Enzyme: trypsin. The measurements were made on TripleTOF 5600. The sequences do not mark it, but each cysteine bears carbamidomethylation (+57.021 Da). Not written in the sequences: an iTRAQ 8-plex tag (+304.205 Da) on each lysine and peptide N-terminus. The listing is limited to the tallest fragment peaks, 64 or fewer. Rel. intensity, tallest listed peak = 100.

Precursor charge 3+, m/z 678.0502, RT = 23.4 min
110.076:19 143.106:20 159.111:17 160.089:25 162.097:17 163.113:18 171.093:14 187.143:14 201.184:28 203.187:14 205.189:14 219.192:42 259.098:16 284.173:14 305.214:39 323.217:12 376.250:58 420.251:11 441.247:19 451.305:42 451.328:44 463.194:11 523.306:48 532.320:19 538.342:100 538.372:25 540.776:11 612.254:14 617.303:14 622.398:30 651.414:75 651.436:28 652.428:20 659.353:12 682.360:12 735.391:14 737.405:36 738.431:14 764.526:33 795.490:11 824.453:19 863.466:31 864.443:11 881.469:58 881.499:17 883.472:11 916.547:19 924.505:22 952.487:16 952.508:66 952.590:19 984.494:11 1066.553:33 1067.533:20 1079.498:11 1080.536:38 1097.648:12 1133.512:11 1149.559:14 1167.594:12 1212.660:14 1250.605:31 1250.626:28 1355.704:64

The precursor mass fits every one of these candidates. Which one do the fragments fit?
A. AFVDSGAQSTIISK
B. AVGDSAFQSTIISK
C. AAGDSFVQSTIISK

Choose A, AFVDSGAQSTIISK. A count of matched b and y ions gives 11 for A, 7 for B and 7 for C.

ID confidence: secure, 99%
Explained peaks:
* 538.34 = y2
* 651.44 = y3
* 764.53 = y4
* 952.59 = y6
* 376.25 = b1
* 622.40 = b3
* 737.41 = b4
* 824.45 = b5
* 881.47 = b6
* 952.51 = b7
* 1167.59 = b9
* 532.32 = y7-17^2
* 863.47 = b6-18
* 1250.63 = b10-18
* 924.51 = a7
* 305.21 = intact tag